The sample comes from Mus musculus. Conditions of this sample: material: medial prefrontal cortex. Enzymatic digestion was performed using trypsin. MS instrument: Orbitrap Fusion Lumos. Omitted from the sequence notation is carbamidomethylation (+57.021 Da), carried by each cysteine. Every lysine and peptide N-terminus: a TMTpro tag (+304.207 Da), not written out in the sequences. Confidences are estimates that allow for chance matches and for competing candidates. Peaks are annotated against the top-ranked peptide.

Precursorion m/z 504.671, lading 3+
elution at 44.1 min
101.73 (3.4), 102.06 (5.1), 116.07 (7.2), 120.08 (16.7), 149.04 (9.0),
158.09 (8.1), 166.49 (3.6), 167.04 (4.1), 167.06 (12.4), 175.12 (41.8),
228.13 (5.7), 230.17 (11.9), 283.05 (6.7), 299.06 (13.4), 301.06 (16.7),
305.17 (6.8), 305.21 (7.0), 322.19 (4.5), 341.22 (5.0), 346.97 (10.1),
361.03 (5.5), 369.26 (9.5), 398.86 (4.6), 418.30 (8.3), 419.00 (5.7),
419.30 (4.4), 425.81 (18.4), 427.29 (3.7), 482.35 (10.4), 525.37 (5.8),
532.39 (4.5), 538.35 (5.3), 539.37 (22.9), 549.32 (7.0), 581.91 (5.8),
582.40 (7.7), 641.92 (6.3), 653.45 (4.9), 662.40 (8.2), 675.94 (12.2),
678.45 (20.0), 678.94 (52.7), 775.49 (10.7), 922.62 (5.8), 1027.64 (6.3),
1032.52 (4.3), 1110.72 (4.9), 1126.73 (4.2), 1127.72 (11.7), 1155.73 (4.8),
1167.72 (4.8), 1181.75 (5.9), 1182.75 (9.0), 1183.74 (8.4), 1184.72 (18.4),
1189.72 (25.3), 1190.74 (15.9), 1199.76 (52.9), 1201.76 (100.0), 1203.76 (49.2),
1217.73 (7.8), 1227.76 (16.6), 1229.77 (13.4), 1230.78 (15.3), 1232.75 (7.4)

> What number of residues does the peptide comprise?
Residues: 7.

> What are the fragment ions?
175.12 = y1 +R | 322.19 = y2 +F | 549.32 = y4 +NL | 662.40 = y5 +I | 775.49 = y6 +L | 369.26 = b1^2 +K | 425.81 = b2^2 +L | 482.35 = b3^2 +I | 539.37 = b4^2 +N | 158.09 = y1-NH3 | 305.17 = y2-NH3 | 120.08 = imm F | 305.21 = intact tag

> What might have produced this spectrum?
#1 KLINLFR (0.99)

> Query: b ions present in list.
b1, b2, b3 and b4.

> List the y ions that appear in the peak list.
y1, y2, y4, y5 and y6.